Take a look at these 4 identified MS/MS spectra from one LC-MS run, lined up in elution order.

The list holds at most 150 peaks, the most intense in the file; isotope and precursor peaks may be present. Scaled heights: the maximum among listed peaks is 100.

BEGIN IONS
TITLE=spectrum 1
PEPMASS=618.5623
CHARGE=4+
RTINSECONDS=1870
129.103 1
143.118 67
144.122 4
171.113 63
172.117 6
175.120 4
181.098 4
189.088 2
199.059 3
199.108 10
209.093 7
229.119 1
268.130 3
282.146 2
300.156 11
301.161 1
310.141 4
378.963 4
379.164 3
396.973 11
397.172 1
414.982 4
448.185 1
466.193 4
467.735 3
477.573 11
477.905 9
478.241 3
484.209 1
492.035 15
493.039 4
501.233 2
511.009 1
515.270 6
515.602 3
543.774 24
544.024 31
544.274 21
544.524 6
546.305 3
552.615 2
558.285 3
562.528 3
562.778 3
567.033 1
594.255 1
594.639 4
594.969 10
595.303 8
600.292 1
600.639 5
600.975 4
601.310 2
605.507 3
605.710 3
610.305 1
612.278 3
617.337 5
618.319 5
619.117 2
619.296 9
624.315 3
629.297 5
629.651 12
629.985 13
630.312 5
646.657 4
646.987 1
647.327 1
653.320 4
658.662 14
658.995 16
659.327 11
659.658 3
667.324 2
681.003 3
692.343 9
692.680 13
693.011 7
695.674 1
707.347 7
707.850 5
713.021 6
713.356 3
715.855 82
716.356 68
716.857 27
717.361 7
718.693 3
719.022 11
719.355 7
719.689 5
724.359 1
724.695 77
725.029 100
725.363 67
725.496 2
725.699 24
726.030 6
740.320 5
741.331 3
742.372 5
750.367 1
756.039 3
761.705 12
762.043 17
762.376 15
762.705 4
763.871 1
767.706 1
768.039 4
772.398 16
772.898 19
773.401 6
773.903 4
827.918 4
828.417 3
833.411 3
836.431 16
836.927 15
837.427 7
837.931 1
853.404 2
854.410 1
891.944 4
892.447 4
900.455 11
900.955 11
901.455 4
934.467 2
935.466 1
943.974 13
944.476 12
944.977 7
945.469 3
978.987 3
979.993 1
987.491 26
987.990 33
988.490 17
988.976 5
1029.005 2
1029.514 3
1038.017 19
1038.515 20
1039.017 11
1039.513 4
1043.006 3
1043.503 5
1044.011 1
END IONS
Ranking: {"AVEPTSSQQIPNRETSEANKER": "near certain"}
Marked peaks: 143.118 (a2); 144.122 (a2 iso1); 171.113 (b2); 172.117 (b2 iso1); 175.120 (y1); 181.098 (PT-H2O internal); 189.088 (TS internal); 199.108 (PT internal); 229.119 (VE internal); 282.146 (b3-H2O); 300.156 (b3); 301.161 (b3 iso1); 467.735 (y8++); 477.573 (y12+++); 477.905 (y12+++ iso1); 478.241 (y12+++ iso2); 501.233 (PTSSQ internal); 515.270 (y13+++); 515.602 (y13+++ iso1); 543.774 (y19++++); 544.024 (y19++++ iso1); 544.274 (y19++++ iso2); 544.524 (y19++++ iso3); 546.305 (y4); 600.639 (y15+++); 600.975 (y15+++ iso1); 601.310 (y15+++ iso2); 610.305 (y10++); 629.651 (y16+++); 629.985 (y16+++ iso1); 658.662 (y17+++); 658.995 (y17+++ iso1); 659.327 (y17+++ iso2); 659.658 (y17+++ iso3); 667.324 (y11++); 692.343 (y18+++); 692.680 (y18+++ iso1); 693.011 (y18+++ iso2); 707.347 (y12-NH3++); 707.850 (y12-NH3++ iso1); 715.855 (y12++); 716.356 (y12++ iso1); 716.857 (y12++ iso2); 717.361 (y12++ iso3); 724.695 (y19+++); 725.029 (y19+++ iso1); 725.363 (y19+++ iso2); 725.699 (y19+++ iso3); 767.706 (y20+++); 772.398 (y13++); 772.898 (y13++ iso1); 773.401 (y13++ iso2); 773.903 (y13++ iso3); 827.918 (y14-NH3++); 828.417 (y14-NH3++ iso1); 833.411 (y7); 836.431 (y14++); 836.927 (y14++ iso1); 837.427 (y14++ iso2); 837.931 (y14++ iso3); 891.944 (y15-NH3++); 892.447 (y15-NH3++ iso1); 900.455 (y15++); 900.955 (y15++ iso1); 901.455 (y15++ iso2); 934.467 (y8); 935.466 (y8 iso1); 943.974 (y16++); 944.476 (y16++ iso1); 944.977 (y16++ iso2); 987.491 (y17++); 987.990 (y17++ iso1); 988.490 (y17++ iso2); 1029.005 (y18-H2O++); 1029.514 (y18-H2O++ iso1); 1038.017 (y18++); 1038.515 (y18++ iso1); 1039.017 (y18++ iso2); 1039.513 (y18++ iso3)

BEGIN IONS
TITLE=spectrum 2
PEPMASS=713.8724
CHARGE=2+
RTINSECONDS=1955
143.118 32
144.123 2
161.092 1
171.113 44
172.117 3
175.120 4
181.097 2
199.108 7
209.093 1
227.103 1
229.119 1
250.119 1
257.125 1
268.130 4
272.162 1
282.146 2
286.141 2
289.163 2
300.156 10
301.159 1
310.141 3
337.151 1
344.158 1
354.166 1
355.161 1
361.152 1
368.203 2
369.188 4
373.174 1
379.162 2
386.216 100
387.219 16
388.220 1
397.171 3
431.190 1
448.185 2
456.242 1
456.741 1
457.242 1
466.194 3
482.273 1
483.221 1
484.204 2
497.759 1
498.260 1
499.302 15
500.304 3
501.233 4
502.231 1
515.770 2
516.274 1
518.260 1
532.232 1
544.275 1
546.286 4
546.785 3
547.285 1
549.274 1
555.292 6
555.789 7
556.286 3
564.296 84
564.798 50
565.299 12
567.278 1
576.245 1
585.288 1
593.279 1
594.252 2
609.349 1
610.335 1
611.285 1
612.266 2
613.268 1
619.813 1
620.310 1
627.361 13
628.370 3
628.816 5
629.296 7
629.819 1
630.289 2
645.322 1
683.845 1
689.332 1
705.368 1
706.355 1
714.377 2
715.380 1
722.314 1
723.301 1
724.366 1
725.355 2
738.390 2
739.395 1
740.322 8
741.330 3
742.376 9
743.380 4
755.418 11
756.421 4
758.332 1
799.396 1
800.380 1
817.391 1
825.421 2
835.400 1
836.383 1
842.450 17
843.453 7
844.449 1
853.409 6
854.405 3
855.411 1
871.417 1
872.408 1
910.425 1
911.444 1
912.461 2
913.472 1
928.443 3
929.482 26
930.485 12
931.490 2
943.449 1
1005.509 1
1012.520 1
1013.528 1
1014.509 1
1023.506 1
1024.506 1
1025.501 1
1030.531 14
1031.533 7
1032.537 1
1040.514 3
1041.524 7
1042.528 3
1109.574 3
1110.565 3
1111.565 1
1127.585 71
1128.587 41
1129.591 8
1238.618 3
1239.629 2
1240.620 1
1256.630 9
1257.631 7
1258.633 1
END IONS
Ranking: {"AVEPTSSQQIPNR": "near certain"}
Marked peaks: 143.118 (a2); 144.123 (a2 iso1); 171.113 (b2); 172.117 (b2 iso1); 175.120 (y1); 181.097 (PT-H2O internal); 199.108 (PT internal); 209.093 (EP-H2O internal); 227.103 (EP internal); 229.119 (VE internal); 257.125 (QQ internal); 268.130 (PTS-H2O internal); 272.162 (a3); 282.146 (b3-H2O); 286.141 (PTS internal); 289.163 (y2); 300.156 (b3); 301.159 (b3 iso1); 344.158 (SQQ internal); 368.203 (y3-H2O); 369.188 (y3-NH3); 373.174 (PTSS internal); 386.216 (y3); 387.219 (y3 iso1); 388.220 (y3 iso2); 431.190 (SSQQ internal); 456.242 (y8-H2O++); 456.741 (y8-H2O++ iso1); 457.242 (SQQI internal); 482.273 (y4-NH3); 498.260 (b5); 499.302 (y4); 500.304 (y4 iso1); 501.233 (PTSSQ internal); 515.770 (y9++); 516.274 (y9++ iso1); 555.292 (y10-H2O++); 564.296 (y10++); 564.798 (y10++ iso1); 565.299 (y10++ iso2); 567.278 (b6-H2O); 585.288 (b6); 610.335 (y5-NH3); 619.813 (y11-H2O++); 620.310 (y11-H2O++ iso1); 627.361 (y5); 628.370 (y5 iso1); 628.816 (y11++); 738.390 (y6-NH3); 739.395 (y6-NH3 iso1); 755.418 (y6); 756.421 (y6 iso1); 800.380 (b8); 825.421 (y7-NH3); 842.450 (y7); 843.453 (y7 iso1); 844.449 (y7 iso2); 910.425 (b9-H2O); 912.461 (y8-NH3); 913.472 (y8-NH3 iso1); 928.443 (b9); 929.482 (y8); 930.485 (y8 iso1); 931.490 (y8 iso2); 1012.520 (y9-H2O); 1013.528 (a10); 1023.506 (b10-H2O); 1024.506 (b10-H2O iso1); 1030.531 (y9); 1031.533 (y9 iso1); 1032.537 (y9 iso2); 1041.524 (b10); 1042.528 (b10 iso1); 1109.574 (y10-H2O); 1110.565 (y10-NH3); 1111.565 (y10-NH3 iso1); 1127.585 (y10); 1128.587 (y10 iso1); 1129.591 (y10 iso2); 1238.618 (y11-H2O); 1239.629 (y11-H2O iso1); 1256.630 (y11); 1257.631 (y11 iso1); 1258.633 (y11 iso2)

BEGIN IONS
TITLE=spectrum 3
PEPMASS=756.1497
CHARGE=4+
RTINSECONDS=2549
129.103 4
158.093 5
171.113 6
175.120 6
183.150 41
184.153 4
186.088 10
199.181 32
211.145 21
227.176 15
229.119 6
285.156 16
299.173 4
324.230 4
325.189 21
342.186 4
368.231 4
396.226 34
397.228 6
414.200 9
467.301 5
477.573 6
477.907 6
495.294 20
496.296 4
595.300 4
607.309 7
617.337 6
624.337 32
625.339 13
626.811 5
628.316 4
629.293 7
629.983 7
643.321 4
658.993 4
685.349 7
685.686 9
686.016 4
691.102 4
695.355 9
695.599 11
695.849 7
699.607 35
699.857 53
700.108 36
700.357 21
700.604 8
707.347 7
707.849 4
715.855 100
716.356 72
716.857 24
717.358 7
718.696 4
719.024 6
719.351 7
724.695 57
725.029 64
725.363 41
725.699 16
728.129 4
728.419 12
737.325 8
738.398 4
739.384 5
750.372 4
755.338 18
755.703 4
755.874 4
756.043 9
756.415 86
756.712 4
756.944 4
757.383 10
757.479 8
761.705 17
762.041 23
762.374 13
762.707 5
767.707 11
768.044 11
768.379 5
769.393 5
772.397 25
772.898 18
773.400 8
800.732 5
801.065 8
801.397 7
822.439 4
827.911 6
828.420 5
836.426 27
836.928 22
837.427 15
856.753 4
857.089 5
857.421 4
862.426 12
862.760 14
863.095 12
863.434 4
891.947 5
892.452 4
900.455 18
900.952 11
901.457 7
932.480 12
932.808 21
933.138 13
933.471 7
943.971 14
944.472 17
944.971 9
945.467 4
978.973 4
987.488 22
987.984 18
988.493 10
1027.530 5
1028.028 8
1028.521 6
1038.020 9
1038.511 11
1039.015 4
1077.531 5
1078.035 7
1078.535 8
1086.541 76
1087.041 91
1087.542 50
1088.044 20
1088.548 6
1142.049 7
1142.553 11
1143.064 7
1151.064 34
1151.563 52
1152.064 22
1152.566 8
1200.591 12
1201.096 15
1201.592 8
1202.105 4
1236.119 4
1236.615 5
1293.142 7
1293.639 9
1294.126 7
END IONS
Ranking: {"LLPINAVEPTSSQQIPNRETSEANKER": "near certain"}
Marked peaks: 158.093 (y1-NH3); 171.113 (AV internal); 175.120 (y1); 183.150 (LP-CO internal); 184.153 (LP-CO internal iso1); 186.088 (NA internal); 199.181 (a2); 211.145 (LP internal); 227.176 (b2); 229.119 (VE internal); 285.156 (NAV internal); 299.173 (INA internal); 324.230 (b3); 325.189 (PIN internal); 396.226 (PINA internal); 397.228 (PINA internal iso1); 414.200 (NAVE internal); 477.573 (y12+++); 477.907 (y12+++ iso1); 495.294 (PINAV internal); 496.296 (PINAV internal iso1); 617.337 (y5); 624.337 (PINAVE internal); 625.339 (PINAVE internal iso1); 629.293 (PTSSQQ internal); 699.607 (y25++++); 699.857 (y25++++ iso1); 700.108 (y25++++ iso2); 700.357 (y25++++ iso3); 707.347 (y12-NH3++); 707.849 (y12-NH3++ iso1); 715.855 (y12++); 716.356 (y12++ iso1); 716.857 (y12++ iso2); 717.358 (y12++ iso3); 724.695 (y19+++); 725.029 (y19+++ iso1); 725.363 (y19+++ iso2); 725.699 (y19+++ iso3); 767.707 (y20+++); 768.044 (y20+++ iso1); 768.379 (y20+++ iso2); 772.397 (y13++); 772.898 (y13++ iso1); 773.400 (y13++ iso2); 800.732 (y21+++); 801.065 (y21+++ iso1); 801.397 (y21+++ iso2); 827.911 (y14-NH3++); 828.420 (y14-NH3++ iso1); 836.426 (y14++); 836.928 (y14++ iso1); 837.427 (y14++ iso2); 862.426 (y23+++); 862.760 (y23+++ iso1); 863.095 (y23+++ iso2); 863.434 (y23+++ iso3); 891.947 (y15-NH3++); 892.452 (y15-NH3++ iso1); 900.455 (y15++); 900.952 (y15++ iso1); 901.457 (y15++ iso2); 932.480 (y25+++); 932.808 (y25+++ iso1); 933.138 (y25+++ iso2); 933.471 (y25+++ iso3); 943.971 (y16++); 944.472 (y16++ iso1); 944.971 (y16++ iso2); 945.467 (y16++ iso3); 978.973 (y17-NH3++); 987.488 (y17++); 987.984 (y17++ iso1); 988.493 (y17++ iso2); 1038.020 (y18++); 1077.531 (y19-H2O++); 1078.035 (y19-H2O++ iso1); 1078.535 (y19-H2O++ iso2); 1086.541 (y19++); 1087.041 (y19++ iso1); 1087.542 (y19++ iso2); 1088.044 (y19++ iso3); 1142.049 (y20-H2O++); 1142.553 (y20-NH3++); 1143.064 (y20-NH3++ iso1); 1151.064 (y20++); 1151.563 (y20++ iso1); 1152.064 (y20++ iso2); 1152.566 (y20++ iso3); 1200.591 (y21++); 1201.096 (y21++ iso1); 1201.592 (y21++ iso2); 1236.119 (y22++); 1236.615 (y22++ iso1); 1293.142 (y23++); 1293.639 (y23++ iso1)

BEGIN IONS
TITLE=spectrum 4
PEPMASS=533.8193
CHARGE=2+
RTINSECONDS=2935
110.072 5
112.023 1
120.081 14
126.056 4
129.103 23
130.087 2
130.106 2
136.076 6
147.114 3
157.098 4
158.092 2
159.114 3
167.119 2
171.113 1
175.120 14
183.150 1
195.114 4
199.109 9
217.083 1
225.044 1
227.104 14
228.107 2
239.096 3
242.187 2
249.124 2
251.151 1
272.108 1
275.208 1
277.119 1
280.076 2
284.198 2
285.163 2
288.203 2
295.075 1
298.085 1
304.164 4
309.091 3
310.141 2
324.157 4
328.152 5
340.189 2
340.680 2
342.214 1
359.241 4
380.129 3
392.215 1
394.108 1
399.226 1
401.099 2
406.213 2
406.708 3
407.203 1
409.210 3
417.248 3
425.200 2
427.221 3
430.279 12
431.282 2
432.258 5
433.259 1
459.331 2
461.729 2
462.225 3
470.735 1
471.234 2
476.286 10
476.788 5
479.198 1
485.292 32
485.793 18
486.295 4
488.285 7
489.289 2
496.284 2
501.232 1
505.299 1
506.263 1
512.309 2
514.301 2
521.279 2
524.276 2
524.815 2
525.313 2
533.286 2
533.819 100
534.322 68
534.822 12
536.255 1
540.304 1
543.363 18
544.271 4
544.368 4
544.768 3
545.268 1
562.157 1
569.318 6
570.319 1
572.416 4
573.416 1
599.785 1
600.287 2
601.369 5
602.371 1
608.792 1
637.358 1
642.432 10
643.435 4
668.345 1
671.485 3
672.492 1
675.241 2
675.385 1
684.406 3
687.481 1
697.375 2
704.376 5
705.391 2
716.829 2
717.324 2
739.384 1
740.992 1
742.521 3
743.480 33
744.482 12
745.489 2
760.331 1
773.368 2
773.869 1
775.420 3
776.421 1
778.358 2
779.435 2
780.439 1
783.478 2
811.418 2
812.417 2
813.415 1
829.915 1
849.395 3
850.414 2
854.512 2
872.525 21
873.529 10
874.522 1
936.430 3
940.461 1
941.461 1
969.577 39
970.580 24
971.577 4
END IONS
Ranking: {"PPETVLAALR": "near certain"}
Marked peaks: 158.092 (y1-NH3); 167.119 (a2); 175.120 (y1); 195.114 (b2); 199.109 (PE-CO internal); 227.104 (PE internal); 228.107 (PE internal iso1); 284.198 (VLA internal); 288.203 (y2); 310.141 (PET-H2O internal); 324.157 (b3); 328.152 (PET internal); 342.214 (y3-NH3); 359.241 (y3); 427.221 (PETV internal); 430.279 (y4); 431.282 (y4 iso1); 476.286 (y9-H2O++); 476.788 (y9-H2O++ iso1); 485.292 (y9++); 485.793 (y9++ iso1); 486.295 (y9++ iso2); 506.263 (b5-H2O); 524.276 (b5); 524.815 (p-H2O++); 525.313 (p-H2O++ iso1); 533.819 (p++); 534.322 (p++ iso1); 534.822 (p++ iso2); 540.304 (PETVL internal); 543.363 (y5); 544.368 (y5 iso1); 637.358 (b6); 642.432 (y6); 643.435 (y6 iso1); 743.480 (y7); 744.482 (y7 iso1); 745.489 (y7 iso2); 779.435 (b8); 780.439 (b8 iso1); 854.512 (y8-H2O); 872.525 (y8); 873.529 (y8 iso1); 969.577 (y9); 970.580 (y9 iso1); 971.577 (y9 iso2)

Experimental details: The sample was taken from Homo sapiens. For these spectra the fragmentation method was HCD.